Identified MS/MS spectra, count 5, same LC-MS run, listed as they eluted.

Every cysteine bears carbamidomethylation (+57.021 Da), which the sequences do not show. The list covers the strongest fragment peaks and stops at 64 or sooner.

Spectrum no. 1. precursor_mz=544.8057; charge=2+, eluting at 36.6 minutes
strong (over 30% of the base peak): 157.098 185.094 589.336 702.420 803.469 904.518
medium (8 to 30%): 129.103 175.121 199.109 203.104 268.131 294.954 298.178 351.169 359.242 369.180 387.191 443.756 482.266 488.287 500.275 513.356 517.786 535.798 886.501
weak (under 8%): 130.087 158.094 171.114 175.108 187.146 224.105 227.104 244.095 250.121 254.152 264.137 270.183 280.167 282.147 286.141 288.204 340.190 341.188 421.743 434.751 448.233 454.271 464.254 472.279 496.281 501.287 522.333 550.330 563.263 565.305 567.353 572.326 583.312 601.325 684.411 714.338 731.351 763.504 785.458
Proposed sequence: SPTTLTEALR (99%)
Backbone bonds with an ion: 9 of 9; Organism: Homo sapiens; Residues the ladder does not order: none
Marked peaks:
y5: 589.336
y6: 702.420
y7: 803.469
y8: 904.518
a2: 157.098
b2: 185.094
y4: 488.287
b4-H2O: 369.180
y1: 175.121
y3: 359.242
b5-H2O: 482.266
TT internal: 203.104
prec-H2O++: 535.798
b3-H2O: 268.131
PT internal: 199.109
y8-H2O: 886.501
y8-H2O++: 443.756
b4: 387.191
b5: 500.275
b3: 286.141
y9++: 501.287
a5: 472.279
y2: 288.204
y7-H2O: 785.458
y6-H2O: 684.411
PT-CO internal: 171.114
y1-NH3: 158.094
TT-CO internal: 175.108
b6: 601.325
b6-H2O: 583.312

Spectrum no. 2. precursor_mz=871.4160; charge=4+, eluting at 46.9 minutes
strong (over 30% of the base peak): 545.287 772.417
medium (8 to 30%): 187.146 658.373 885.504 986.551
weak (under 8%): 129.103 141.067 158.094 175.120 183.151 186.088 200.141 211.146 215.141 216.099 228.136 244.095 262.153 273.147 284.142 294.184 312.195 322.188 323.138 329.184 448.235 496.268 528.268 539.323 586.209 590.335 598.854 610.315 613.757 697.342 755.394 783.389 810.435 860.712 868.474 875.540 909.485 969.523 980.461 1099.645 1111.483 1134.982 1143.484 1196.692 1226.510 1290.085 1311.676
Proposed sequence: NPERNASCLADSQDNGKSVNEPLTLNIPWSR (90%)
Backbone bonds with an ion: 10 of 30; Organism: Homo sapiens; Residues the ladder does not order: N1-E21
Marked peaks:
y4: 545.287
y6: 772.417
y8: 986.551
y7: 885.504
y5: 658.373
LT-CO internal: 187.146
PLT-H2O internal: 294.184
y1: 175.120
NA internal: 186.088
LN internal: 228.136
LT internal: 215.141
y6-NH3: 755.394
TLN internal: 329.184
y10: 1196.692
y2: 262.153
y3: 448.235
y1-NH3: 158.094
PLTLN internal: 539.323
PL-CO internal: 183.151
LN-CO internal: 200.141
PLT internal: 312.195
y8-NH3: 969.523
PL internal: 211.146
y10-NH3++: 590.335
y4++: 273.147
y9: 1099.645
QD internal: 244.095
y7-NH3: 868.474
PW internal: 284.142
y10++: 598.854
SQ internal: 216.099
b3-H2O: 323.138

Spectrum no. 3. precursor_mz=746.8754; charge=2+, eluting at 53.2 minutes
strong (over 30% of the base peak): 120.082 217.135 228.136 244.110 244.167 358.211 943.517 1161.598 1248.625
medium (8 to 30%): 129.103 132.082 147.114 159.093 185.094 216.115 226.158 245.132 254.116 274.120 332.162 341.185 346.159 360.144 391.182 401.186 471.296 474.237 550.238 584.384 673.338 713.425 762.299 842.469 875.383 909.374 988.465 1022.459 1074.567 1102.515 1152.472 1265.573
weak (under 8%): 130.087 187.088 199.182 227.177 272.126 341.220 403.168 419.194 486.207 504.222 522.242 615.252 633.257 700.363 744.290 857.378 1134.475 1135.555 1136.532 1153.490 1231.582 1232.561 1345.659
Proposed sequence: FPSSMTEEILNPK (99%)
Backbone bonds with an ion: 12 of 12; Organism: Homo sapiens; Residues the ladder does not order: none
Marked peaks:
y2: 244.167
y11: 1248.625
y8: 943.517
y3: 358.211
imm. F: 120.082
a2: 217.135
LN internal: 228.136
y10: 1161.598
b2: 245.132
y7: 842.469
y4: 471.296
b3: 332.162
y5: 584.384
y2-H2O: 226.158
y9: 1074.567
y3-NH3: 341.185
y1-H2O: 129.103
y6: 713.425
PS internal: 185.094
b4-H2O: 401.186
b9: 1022.459
PSS-H2O internal: 254.116
b8: 909.374
b5: 550.238
y12++: 673.338
TEE internal: 360.144
y1: 147.114
ILN internal: 341.220
IL-CO internal: 199.182
a5: 522.242
PSSMTE internal: 633.257
PSSM internal: 403.168
b11-H2O: 1231.582
PSS internal: 272.126
b4: 419.194
IL internal: 227.177
y1-NH3: 130.087
b11-NH3: 1232.561

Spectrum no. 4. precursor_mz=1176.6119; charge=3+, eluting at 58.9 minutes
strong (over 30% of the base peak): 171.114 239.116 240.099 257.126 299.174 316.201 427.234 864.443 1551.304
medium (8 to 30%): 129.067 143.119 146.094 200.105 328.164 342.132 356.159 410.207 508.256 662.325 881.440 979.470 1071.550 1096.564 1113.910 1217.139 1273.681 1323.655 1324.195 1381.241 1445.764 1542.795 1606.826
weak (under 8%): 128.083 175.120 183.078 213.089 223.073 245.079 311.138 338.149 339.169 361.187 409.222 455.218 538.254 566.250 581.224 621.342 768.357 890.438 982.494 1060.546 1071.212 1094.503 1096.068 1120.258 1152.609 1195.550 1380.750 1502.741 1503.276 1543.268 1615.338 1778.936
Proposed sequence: VAQQPDELTLELADILNILDKTDDGWIFGER (99%)
Backbone bonds with an ion: 19 of 30; Organism: Homo sapiens; Residues the ladder does not order: V1-A2, P5-E7, D14-D20, G25-W26, G29-E30
Marked peaks:
y27++: 1551.304
b4: 427.234
QQ internal: 257.126
b3: 299.174
y7: 864.443
b2: 171.114
AQQ internal: 328.164
AQ internal: 200.105
y23++: 1324.195
a2: 143.119
y11: 1323.655
y8: 979.470
PDE internal: 342.132
y11++: 662.325
y24++ M+1: 1381.241
y19++ M+1: 1096.564
y4: 508.256
y28-NH3++: 1606.826
b4-NH3: 410.207
y21++: 1217.139
b8: 881.440
y27-NH3++: 1542.795
y22++: 1273.681
PDEL internal: 455.218
y10: 1195.550
y20++: 1152.609
b7: 768.357
b4-H2O: 409.222
y24++: 1380.750
y5: 621.342
y19++: 1096.068
PD internal: 213.089
y3: 361.187
y18++: 1060.546
y9: 1094.503
y1: 175.120
y28++: 1615.338
DE internal: 245.079
b9: 982.494

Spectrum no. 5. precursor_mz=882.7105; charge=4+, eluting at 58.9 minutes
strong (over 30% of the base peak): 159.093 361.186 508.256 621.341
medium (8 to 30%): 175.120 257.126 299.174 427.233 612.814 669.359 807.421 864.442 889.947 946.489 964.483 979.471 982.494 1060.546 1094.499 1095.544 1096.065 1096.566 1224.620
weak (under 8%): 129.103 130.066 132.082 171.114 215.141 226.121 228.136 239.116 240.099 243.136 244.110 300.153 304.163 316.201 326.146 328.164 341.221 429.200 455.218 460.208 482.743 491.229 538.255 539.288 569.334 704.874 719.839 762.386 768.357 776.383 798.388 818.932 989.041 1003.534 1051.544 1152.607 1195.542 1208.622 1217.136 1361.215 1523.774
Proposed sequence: VAQQPDELTLELADILNILDKTDDGWIFGER (99%)
Backbone bonds with an ion: 24 of 30; Organism: Homo sapiens; Residues the ladder does not order: V1-A2, P5-E7, L8-T9, N17-I18, D20-K21
Marked peaks:
y4: 508.256
y5: 621.341
y3: 361.186
imm. W: 159.093
y7: 864.442
b4: 427.233
y19++ M+1: 1096.566
y8: 979.471
b11: 1224.620
y6: 807.421
y1: 175.120
y9: 1094.499
y18++: 1060.546
y19++: 1096.065
QQ internal: 257.126
b3: 299.174
y16++: 946.489
b9: 982.494
b9-H2O: 964.483
y15++: 889.947
b7: 768.357
EL internal: 243.136
y20++: 1152.607
y2: 304.163
y13++: 776.383
y12++: 719.839
b2: 171.114
b25++: 1361.215
y4-NH3: 491.229
AQQ internal: 328.164
GW internal: 244.110
ELAD internal: 429.200
ILN internal: 341.221
PDEL internal: 455.218
y21++: 1217.136
b14: 1523.774
LN internal: 228.136
y21-NH3++: 1208.622
DKTD internal: 460.208
LT internal: 215.141
y18-H2O++: 1051.544
QP internal: 226.121
y10: 1195.542

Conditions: The sample material stems from Homo sapiens. Fragmentation was carried out by HCD.